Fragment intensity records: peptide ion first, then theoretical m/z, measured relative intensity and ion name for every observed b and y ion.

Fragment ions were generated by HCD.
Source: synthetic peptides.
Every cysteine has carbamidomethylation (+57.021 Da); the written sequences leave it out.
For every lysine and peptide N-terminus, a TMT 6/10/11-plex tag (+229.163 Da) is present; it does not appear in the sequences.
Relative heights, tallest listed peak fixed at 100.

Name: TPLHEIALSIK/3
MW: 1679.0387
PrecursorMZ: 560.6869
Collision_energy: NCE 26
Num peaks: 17
339.71 16 b4++
376.28 26 y1
404.23 71 b5++
460.77 49 b6++
489.36 21 y2
496.29 100 b7++
541.35 9 b3
552.83 29 b8++
570.35 1 y8++
576.39 53 y3
596.35 14 b9++
678.41 4 b4
689.48 33 y4
760.51 31 y5
807.46 3 b5
873.60 10 y6
1002.64 4 y7

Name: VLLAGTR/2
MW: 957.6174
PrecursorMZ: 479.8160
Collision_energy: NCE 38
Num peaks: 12
175.12 100 y1
276.17 5 y2
329.24 59 b1
333.19 8 y3
404.23 14 y4
442.32 64 b2
517.31 20 y5
555.41 69 b3
626.44 44 b4
630.39 58 y6
683.47 39 b5
784.51 15 b6

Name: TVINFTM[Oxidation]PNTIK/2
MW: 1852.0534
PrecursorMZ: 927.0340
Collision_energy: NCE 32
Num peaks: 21
331.22 47 b1
376.28 83 y1
430.29 75 b2
489.36 24 y2
543.37 60 b3
590.41 16 y3
657.41 48 b4
704.45 5 y4
801.50 100 y5
804.48 36 b5
905.53 45 b6
948.54 8 y6
1049.59 10 y7
1052.56 19 b7
1196.65 6 y8
1263.66 2 b9
1310.70 9 y9
1364.71 3 b10
1423.78 6 y10
1477.79 3 b11
1522.85 2 y11

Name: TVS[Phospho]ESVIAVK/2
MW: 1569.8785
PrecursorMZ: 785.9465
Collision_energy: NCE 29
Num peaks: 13
331.22 38 b1
376.28 100 y1
430.29 35 b2
475.34 29 y2
546.38 54 y3
659.47 30 y4
726.33 6 b4
845.57 26 y6
912.43 7 b6
974.61 24 y7
1025.51 13 b7
1096.55 6 b8
1195.62 9 b9

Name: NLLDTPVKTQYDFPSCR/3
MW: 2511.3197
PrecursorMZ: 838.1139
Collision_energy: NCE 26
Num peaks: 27
175.12 6 y1
344.21 7 b1
457.30 8 b2
519.23 6 y4
570.38 7 b3
666.30 71 y5
670.42 12 b8++
685.41 42 b4
720.94 4 b9++
765.88 5 y10++
781.33 2 y6
784.97 7 b10++
786.46 7 b5
863.94 10 y12++
866.51 5 b11++
914.47 51 y13++
924.02 100 b12++
944.39 3 y7
971.98 7 y14++
982.58 1 b7
997.55 13 b13++
1028.52 7 y15++
1072.45 2 y8
1085.06 5 y16++
1089.60 2 b15++
1169.61 4 b16++
1173.50 4 y9

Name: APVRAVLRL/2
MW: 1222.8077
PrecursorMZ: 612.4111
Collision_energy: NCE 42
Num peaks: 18
132.10 5 y1
288.20 22 y2
301.21 100 b1
327.22 12 b4++
362.74 6 b5++
398.26 16 b2
401.29 3 y3
412.27 13 b6++
462.31 14 y8++
468.81 10 b7++
497.33 13 b3
500.36 3 y4
546.86 28 b8++
571.39 13 y5
653.43 8 b4
823.54 3 b6
923.61 9 y8
936.62 24 b7

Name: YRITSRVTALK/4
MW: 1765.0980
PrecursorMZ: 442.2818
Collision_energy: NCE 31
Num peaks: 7
275.17 25 b2++
336.20 12 b6+++
376.28 100 y1
489.36 50 y2
552.85 38 y8++
560.40 25 y3
609.39 25 y9++